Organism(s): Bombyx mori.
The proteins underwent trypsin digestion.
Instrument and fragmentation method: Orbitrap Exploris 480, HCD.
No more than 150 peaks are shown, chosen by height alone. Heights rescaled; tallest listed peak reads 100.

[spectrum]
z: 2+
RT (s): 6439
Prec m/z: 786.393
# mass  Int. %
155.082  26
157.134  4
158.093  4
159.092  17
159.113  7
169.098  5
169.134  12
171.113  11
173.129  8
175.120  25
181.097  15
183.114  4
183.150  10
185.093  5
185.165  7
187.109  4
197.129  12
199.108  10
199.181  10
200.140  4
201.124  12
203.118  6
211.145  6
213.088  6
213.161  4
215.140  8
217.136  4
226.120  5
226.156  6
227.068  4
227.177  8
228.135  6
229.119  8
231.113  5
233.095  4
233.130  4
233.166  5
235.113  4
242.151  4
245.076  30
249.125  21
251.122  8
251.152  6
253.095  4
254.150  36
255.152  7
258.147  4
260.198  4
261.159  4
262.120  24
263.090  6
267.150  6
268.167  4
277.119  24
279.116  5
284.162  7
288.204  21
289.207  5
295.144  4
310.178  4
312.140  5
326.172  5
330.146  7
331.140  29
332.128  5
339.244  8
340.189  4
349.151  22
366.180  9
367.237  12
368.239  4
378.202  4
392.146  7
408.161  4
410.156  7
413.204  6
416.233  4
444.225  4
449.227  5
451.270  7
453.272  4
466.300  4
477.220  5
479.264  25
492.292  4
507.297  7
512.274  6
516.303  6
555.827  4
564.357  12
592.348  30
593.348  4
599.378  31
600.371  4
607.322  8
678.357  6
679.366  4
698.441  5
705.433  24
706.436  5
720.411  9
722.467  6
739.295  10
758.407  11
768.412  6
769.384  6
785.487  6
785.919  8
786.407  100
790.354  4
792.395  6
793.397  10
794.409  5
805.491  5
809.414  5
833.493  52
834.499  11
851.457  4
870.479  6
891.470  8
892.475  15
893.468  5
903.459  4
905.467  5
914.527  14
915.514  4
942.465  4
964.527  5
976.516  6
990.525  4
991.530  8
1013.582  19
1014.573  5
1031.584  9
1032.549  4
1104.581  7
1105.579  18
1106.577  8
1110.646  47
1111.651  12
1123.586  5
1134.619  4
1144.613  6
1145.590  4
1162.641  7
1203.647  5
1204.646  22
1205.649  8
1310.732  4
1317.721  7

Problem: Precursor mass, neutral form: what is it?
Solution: First m/z − 1.00728, then × 2: 1570.771 Da.

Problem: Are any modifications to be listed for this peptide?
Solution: None to report.

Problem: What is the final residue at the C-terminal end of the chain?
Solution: Residue: aspartate (D).

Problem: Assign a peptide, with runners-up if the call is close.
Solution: LLDHILQPTMFED - 99%

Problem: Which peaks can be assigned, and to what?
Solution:
263.090	y(2) +ED
410.156	y(3) +F
739.295	y(6) +PTM
227.177	b(2) +LL
479.264	b(4) +DH
592.348	b(5) +I
705.433	b(6) +L
833.493	b(7) +Q
1031.584	b(9) +PT
516.303	b(9)++
1162.641	b(10) +M
245.076	y(2)-H2O
392.146	y(3)-H2O
1013.582	b(9)-H2O
1014.573	b(9)-NH3
507.297	b(9)-H2O++
1144.613	b(10)-H2O
1145.590	b(10)-NH3
199.181	a(2)
451.270	a(4)
564.357	a(5)
366.180	int LDH
408.161	int MFE
477.220	int PTMF
492.292	int HILQ
593.348	b(5) M+1
706.436	b(6) M+1
834.499	b(7) M+1

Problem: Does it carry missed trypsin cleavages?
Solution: Count: 0.

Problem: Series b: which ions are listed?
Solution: b2, b4, b5, b6, b7, b9 and b10.

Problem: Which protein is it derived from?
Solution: Sex-specific storage-protein 1 (SP1, P09179), residues 47 to 59 (not unique: other genes encoding it, 1).